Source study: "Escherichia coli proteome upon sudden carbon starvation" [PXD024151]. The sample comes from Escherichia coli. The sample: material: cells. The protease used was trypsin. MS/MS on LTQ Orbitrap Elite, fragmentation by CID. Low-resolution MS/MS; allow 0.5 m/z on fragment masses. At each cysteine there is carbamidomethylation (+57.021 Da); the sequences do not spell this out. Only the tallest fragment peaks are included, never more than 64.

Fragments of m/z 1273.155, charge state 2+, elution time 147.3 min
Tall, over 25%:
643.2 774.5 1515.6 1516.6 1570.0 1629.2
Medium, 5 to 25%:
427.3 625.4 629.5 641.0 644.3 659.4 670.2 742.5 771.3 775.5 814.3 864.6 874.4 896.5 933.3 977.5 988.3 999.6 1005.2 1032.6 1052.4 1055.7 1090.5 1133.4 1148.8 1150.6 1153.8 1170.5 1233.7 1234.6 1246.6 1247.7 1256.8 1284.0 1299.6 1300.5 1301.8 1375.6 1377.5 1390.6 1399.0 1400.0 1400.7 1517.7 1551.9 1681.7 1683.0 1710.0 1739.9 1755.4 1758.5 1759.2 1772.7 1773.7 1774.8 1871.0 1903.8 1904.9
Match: YAGCPWELGLVETQQALVANGLR
Confidence in the match: 90%
Modified residues: only the fixed ones | Monoisotopic mass: 2544.2795 Da | Explained intensity: 13% | Bonds covered: 7 of 22 | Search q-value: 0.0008 | Species: Escherichia coli | Residues whose order the peaks leave open: Y1-E7, G9-L10, T13-A16, V18-R23
Annotation:
629.5: y6
742.5: y7
977.5: b8
1170.5: y11
1246.6: b11
1299.6: y12
1375.6: b12
1399.0: y13
1400.0: y13 M+1
1551.9: y15-NH3
1681.7: y16